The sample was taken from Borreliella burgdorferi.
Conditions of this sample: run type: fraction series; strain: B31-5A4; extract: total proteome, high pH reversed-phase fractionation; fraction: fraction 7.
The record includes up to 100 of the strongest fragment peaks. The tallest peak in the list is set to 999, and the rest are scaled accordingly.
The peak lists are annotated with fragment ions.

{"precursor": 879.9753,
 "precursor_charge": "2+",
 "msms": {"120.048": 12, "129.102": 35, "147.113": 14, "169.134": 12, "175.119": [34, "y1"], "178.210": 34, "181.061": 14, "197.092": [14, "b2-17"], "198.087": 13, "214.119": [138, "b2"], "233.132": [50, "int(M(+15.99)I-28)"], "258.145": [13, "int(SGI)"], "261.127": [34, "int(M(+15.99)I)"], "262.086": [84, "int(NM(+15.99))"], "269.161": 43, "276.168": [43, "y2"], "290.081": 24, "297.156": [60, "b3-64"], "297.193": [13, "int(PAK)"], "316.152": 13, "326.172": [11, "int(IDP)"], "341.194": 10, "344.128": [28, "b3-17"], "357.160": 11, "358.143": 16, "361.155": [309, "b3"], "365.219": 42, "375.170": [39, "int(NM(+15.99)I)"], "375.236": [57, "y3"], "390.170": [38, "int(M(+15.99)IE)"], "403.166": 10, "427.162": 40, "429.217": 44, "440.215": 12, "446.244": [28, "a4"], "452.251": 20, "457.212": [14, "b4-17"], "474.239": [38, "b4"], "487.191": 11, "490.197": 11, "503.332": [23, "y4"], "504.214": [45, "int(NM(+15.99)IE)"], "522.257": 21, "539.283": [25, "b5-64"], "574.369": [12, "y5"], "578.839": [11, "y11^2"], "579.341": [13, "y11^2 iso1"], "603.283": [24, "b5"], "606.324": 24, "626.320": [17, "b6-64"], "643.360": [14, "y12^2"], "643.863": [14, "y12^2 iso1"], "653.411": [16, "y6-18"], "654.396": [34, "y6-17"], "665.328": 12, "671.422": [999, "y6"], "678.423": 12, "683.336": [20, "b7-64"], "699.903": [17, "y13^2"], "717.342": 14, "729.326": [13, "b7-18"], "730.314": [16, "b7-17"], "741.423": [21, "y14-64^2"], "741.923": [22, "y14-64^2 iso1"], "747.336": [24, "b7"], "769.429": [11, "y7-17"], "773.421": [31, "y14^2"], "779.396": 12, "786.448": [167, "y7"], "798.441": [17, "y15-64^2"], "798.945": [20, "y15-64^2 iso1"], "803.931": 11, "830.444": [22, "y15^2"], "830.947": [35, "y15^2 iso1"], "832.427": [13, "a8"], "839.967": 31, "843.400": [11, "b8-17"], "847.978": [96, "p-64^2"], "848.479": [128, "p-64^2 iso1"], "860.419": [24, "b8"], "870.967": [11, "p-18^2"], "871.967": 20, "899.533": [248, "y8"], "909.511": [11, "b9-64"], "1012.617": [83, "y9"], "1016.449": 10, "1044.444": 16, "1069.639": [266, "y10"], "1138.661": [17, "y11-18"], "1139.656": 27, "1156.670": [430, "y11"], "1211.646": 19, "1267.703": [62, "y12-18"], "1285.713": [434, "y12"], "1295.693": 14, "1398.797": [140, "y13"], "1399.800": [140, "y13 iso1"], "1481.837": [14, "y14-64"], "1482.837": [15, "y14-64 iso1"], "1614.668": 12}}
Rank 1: VNM(+15.99)IESGIIDPAKVTR [99%]
Explained intensity: 88% | Bond coverage: 15 of 15 | Neutral mass: 1757.936 Da | Residues whose order the peaks leave open: none